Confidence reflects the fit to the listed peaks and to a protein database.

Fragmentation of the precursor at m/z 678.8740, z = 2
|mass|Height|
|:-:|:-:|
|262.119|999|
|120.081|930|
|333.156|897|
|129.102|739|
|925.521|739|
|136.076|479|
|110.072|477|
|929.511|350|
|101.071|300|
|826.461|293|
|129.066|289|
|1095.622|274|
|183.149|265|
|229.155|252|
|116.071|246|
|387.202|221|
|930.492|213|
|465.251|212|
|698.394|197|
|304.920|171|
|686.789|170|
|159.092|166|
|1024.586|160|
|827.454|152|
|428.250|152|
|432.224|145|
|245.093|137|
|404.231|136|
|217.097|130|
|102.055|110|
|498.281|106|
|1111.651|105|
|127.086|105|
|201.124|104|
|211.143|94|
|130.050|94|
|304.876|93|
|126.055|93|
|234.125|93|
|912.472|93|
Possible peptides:
* FNAVVQRNPIGAA (confidence 0.99)
Mods: none | Formula: C60H97N19O17 | Theoretical neutral mass: 1355.7310 Da | Precursor mass error: +1.8 ppm | Intensity explained: 57% | Backbone bonds with an ion: 5 of 12 | Neutral mass: 1355.733 Da | Stretches of unproven order: F1-N2, V5-Q6, R7-N8, P9-A13
Ions assigned: 428.250: y5, 698.394: y7, 925.521: y9, 1024.586: y10, 1095.622: y11, 262.119: b2, 333.156: b3, 432.224: b4, 465.251: b8(2+), 245.093: b2-NH3, 912.472: b8-NH3, 234.125: a2, 404.231: a4, 129.066: int. GA, 183.149: int. PI-CO, 211.143: int. PI, 498.281: int. VQRN, 101.071: imm(Q), 120.081: imm(F)

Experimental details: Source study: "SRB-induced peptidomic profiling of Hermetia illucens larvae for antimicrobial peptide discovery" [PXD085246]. Sample organism: Hermetia illucens. Prep note: protease digestion skipped. Spectra were acquired by HCD fragmentation; the instrument was Q Exactive HF-X.